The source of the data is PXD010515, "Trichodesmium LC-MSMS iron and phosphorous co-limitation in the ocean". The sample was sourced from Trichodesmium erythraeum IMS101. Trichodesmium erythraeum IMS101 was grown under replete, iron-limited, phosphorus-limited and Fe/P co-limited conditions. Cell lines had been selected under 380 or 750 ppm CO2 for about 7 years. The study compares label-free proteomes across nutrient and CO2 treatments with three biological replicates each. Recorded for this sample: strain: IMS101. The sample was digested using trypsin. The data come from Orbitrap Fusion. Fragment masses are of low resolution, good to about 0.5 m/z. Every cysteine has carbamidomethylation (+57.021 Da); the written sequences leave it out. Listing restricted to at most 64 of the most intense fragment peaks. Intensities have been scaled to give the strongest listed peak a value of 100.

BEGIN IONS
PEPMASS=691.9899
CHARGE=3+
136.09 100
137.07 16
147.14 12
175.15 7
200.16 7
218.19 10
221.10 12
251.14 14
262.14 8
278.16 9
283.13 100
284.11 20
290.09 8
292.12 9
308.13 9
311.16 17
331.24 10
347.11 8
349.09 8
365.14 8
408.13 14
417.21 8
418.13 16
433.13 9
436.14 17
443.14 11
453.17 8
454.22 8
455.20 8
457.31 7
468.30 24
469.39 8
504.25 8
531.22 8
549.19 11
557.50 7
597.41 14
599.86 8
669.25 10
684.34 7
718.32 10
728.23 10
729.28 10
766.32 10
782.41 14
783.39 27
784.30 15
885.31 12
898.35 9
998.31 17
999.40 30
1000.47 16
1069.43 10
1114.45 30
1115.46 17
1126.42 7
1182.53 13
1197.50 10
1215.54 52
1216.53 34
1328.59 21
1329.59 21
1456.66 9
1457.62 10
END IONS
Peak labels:
136.09 → Y immonium
147.14 → y1+
200.16 → y2-H2O+
218.19 → y2+
283.13 → a2+
311.16 → b2+
331.24 → y3+
455.20 → b4+
468.30 → y4+
469.39 → y4+ 13C
597.41 → y5+
718.32 → a7+
728.23 → b7-H2O+
729.28 → y13++ or b7-NH3+
766.32 → y6-NH3+
783.39 → y6+
784.30 → y6+ 13C
999.40 → y8+
1000.47 → y8+ 13C
1114.45 → y9+
1115.46 → y9+ 13C
1197.50 → y10-H2O+
1215.54 → y10+
1216.53 → y10+ 13C
1328.59 → y11+
1329.59 → y11+ 13C
1456.66 → y13+
1457.62 → y13+ 13C
Proposed sequence: FYSGYGALTDSEWEHIAK, 99%
Formula: C96H132N22O30
Calculated monoisotopic mass: 2072.9480 Da
Cleavages seen: 13 of 17
Observed mass: 2072.948 Da
Residues the ladder does not order: F1-Y2, S3-G4, G6-A7, S11-E12